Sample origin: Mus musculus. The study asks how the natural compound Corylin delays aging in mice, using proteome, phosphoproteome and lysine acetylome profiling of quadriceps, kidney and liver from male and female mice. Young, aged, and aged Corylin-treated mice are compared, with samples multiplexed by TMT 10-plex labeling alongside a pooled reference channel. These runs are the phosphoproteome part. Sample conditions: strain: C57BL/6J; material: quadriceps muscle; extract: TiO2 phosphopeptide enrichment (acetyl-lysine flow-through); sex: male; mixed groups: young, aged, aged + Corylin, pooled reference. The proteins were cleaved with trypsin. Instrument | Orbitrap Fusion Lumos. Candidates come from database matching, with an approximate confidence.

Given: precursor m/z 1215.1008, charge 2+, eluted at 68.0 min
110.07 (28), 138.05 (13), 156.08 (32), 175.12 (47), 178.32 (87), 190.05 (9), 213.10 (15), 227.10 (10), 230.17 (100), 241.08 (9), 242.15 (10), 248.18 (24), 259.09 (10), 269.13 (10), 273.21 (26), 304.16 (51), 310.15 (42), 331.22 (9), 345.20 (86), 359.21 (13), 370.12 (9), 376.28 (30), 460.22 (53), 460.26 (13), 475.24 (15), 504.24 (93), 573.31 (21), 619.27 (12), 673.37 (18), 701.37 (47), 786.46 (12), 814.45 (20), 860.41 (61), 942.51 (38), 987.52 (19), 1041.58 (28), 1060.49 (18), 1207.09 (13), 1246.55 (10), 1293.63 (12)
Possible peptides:
  [TMT6plex]-N[Deamidated]DLQLQVQAEAEGLADAEER 0.99
Chemical formula: C98[13C]4H166N27[15N]O40; Calculated monoisotopic mass: 2428.1921 Da; Matched intensity: 63%; Backbone bonds with an ion: 13 of 19; Species: Mus musculus; Precursor neutral mass: 2428.187 Da; Order not fixed by the main ion series: Q8-E10, A11-E12, G13-A15, A17-E18
What each peak is: 175.12: y(1) | 304.16: y(2) | 504.24: y(4) | 619.27: y(5) | 860.41: y(8) | 1060.49: y(10) | 345.20: b(1) | 460.22: b(2) | 573.31: b(3) | 701.37: b(4) | 814.45: b(5) | 942.51: b(6) | 1041.58: b(7) | 673.37: a(4) | 786.46: a(5) | 241.08: internal EE-H2O | 242.15: internal LQ | 259.09: internal EE | 230.17: tag ion